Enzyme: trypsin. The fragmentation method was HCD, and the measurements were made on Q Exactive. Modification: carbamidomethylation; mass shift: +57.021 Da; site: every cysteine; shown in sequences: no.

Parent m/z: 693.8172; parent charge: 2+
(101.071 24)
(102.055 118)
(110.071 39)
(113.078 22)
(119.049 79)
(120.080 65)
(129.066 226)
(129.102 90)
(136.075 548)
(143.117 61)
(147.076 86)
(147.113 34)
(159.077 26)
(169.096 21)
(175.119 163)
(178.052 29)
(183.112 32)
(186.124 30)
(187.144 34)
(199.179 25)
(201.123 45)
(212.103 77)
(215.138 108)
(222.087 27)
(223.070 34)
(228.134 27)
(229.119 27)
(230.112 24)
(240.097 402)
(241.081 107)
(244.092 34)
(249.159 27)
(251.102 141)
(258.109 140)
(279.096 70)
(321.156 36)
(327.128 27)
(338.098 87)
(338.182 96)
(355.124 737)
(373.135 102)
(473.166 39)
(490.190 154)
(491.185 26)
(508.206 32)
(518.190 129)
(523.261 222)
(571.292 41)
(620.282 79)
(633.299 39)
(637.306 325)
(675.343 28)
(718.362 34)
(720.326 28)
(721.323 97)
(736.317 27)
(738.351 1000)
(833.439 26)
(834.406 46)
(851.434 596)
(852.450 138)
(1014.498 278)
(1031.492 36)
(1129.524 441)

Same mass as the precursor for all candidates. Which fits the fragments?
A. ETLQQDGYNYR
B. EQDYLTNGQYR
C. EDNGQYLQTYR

Answer: B
Number of matched b and y ions: 2 for A, 10 for B and 2 for C.

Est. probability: 99%
Peak annotations:
y(6)+	738.351
b(3)-H2O+	355.124
y(7)+	851.434
immonium Y	136.075
y(9)+	1129.524
b(2)-H2O+	240.097
y(5)+	637.306
y(8)+	1014.498
y(4)+	523.261
y(1)+	175.119
int. DY-CO	251.102
b(2)+	258.109
b(4)-H2O+	518.190
a(1)+	102.055
int. LT	215.138
b(2)-NH3+	241.081
b(3)+	373.135
y(6)-NH3+	721.323
y(2)+	338.182
y(5)-NH3+	620.282
int. DY	279.096
y(7)-NH3+	834.406
y(2)-NH3+	321.156
int. QD	244.092
int. LT-CO	187.144
immonium Q	101.071
a(2)+	230.112